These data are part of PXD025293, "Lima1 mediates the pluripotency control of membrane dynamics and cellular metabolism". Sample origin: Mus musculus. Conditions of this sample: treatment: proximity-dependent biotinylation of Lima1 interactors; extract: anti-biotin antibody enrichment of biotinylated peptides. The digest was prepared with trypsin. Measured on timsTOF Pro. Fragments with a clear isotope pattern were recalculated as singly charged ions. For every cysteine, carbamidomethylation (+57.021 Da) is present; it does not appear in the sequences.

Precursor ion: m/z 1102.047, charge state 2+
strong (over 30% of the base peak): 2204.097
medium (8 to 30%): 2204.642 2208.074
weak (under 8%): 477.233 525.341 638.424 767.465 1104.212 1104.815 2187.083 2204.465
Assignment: VTFEVFVQADAPHGVAWDSK
Probability correct: 0.60
Other candidates: -
Observed mass: 2202.079 Da
Assigned peaks:
m/z 477.233: b4